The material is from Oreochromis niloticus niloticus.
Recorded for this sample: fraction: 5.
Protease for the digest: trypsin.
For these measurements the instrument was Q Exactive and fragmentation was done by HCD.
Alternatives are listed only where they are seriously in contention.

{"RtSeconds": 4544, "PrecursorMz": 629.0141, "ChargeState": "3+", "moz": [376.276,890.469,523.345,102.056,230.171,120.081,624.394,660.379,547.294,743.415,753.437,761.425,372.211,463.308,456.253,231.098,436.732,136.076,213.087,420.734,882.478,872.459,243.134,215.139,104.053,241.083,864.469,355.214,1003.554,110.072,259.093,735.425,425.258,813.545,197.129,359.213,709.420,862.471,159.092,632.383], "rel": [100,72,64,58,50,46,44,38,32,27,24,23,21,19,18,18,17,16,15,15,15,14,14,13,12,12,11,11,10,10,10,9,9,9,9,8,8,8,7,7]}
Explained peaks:
m/z 376.276: y1
m/z 523.345: y2
m/z 624.394: y3
m/z 753.437: y4
m/z 882.478: y5
m/z 359.213: b1
m/z 547.294: b3
m/z 660.379: b4
m/z 761.425: b5
m/z 890.469: b6
m/z 1003.554: b7
m/z 735.425: y4-H2O
m/z 864.469: y5-H2O
m/z 743.415: b5-H2O
m/z 872.459: b6-H2O
m/z 632.383: a4
m/z 862.471: a6
m/z 197.129: IT-H2O internal
m/z 213.087: TE-H2O internal
m/z 215.139: IT internal
m/z 231.098: TE internal
m/z 241.083: EE-H2O internal
m/z 243.134: EI internal
m/z 259.093: EE internal
m/z 102.056: Imm-E
m/z 120.081: Imm-F
m/z 230.171: tag ion
Proposed sequence: [TMT6plex]-ETSITEIEETFK[TMT6plex] - secure
Modified residues: a TMT 6/10/11-plex tag on the N-terminus and a TMT 6/10/11-plex tag on K12
Theoretical neutral mass: 1884.0134 Da
Precursor error: +3.8 ppm
Share of listed intensity explained: 81%
Cleavages seen: 10 of 11
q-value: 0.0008
From protein: V-type proton ATPase subunit F (ATP6V1F, A0A669EGV4)
Species: Oreochromis niloticus
Observed mass: 1884.020 Da
Order not fixed by the main ion series: T2-S3